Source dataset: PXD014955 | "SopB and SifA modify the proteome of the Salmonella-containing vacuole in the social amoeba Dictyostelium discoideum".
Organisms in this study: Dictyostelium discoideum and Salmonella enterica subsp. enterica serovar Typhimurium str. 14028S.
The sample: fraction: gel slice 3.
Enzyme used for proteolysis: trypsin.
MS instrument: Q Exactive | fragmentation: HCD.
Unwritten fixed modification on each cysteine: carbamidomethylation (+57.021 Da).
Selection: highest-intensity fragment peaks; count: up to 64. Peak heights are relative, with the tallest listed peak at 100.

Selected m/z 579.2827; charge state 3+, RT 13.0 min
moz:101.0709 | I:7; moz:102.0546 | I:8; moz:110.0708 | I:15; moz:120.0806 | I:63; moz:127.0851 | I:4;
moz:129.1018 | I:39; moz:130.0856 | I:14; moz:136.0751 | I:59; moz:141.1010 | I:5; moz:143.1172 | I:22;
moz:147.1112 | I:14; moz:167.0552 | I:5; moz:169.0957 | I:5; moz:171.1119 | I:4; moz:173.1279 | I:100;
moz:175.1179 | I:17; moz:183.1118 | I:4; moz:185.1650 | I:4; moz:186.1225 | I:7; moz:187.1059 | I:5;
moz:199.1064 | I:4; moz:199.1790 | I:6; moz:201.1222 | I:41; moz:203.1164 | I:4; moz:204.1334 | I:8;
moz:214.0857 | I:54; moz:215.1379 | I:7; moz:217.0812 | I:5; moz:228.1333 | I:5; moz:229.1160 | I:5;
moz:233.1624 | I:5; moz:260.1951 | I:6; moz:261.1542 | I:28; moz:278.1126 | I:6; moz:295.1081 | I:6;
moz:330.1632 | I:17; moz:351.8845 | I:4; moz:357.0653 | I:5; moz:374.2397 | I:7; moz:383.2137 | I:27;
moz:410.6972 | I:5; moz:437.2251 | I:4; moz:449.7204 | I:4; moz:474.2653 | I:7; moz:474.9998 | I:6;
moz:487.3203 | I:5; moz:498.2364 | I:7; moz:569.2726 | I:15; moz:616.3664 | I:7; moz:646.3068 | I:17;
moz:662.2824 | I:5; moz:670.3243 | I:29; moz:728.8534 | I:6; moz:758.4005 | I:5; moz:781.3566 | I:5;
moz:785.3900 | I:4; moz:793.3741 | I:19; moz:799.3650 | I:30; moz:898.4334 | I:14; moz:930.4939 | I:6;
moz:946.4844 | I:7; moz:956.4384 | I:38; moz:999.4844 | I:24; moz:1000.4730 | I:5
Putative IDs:
#1 FM[Oxidation]TDLITVETADHAR 99%
PTMs: oxidation on M2
Explained intensity: 30%
Bonds covered: 9 of 14
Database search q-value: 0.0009
Source protein: Major vault protein beta (mvpB, P54659)
Protein positions: 523-537
Peptide ends: one end was not made by the enzyme
Stretches of unproven order: F1-M2, T3-I6, H13-A14
Marked peaks: y1 175.1179; y3 383.2137; y4 498.2364; y5 569.2726; y6 670.3243; y7 799.3650; y8 898.4334; y8++ 449.7204; y9 999.4844; b2 295.1081; b14++ 781.3566; int. TDL 330.1632; immonium E 102.0546; immonium H 110.0708; immonium F 120.0806